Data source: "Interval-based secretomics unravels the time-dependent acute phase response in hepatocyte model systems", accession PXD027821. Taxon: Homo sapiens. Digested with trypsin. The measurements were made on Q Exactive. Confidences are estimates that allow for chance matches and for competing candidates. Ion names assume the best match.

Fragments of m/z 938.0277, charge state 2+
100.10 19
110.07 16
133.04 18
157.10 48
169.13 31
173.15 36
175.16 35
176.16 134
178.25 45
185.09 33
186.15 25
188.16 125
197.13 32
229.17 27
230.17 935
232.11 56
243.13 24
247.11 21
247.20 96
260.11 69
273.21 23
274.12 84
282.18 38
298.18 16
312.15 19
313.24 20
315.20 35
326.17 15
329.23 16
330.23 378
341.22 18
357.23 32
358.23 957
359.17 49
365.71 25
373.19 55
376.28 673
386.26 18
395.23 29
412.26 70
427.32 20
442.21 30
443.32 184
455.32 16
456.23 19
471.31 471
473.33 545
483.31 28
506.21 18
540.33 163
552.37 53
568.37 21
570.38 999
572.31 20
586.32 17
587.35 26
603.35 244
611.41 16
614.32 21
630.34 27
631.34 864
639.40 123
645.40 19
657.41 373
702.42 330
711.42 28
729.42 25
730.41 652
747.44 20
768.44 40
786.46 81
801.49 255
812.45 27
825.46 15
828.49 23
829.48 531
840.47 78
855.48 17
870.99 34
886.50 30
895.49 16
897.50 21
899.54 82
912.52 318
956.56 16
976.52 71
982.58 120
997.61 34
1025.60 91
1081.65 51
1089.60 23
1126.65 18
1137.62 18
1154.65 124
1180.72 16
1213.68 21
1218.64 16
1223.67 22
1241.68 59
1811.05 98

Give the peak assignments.
ion	m/z
internal-SP-28	157.10
internal-SP	185.09
cleaved tag	230.17
internal-C(cam)V-28	232.11
internal-LE	243.13
internal-VM(ox)	247.11
internal-C(cam)V	260.11
internal-IC(cam)	274.12
a1	330.23
b1	358.23
internal-C(cam)VV	359.17
internal-IC(cam)V	373.19
y1	376.28
a2	443.32
y2-18	455.32
b2	471.31
y2	473.33
internal-C(cam)VVM(ox)	506.21
y3-18	552.37
y3	570.38
a3	603.35
b3-17	614.32
b3	631.34
y4-18	639.40
y4	657.41
a4	702.42
b4	730.41
y5-18	768.44
y5	786.46
a5	801.49
b5-17	812.45
b5	829.48
y6	899.54
b6-64	912.52
b6	976.52
y7-64	982.58
b7-64	1025.60
y8-64	1081.65
b7	1089.60
b8-64	1154.65
y9-64	1180.72
b8	1218.64
b9-64	1241.68

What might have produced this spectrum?
(tmt)-QIC(cam)VVM(ox)LESPPK(tmt)
Confidence: confident, 99%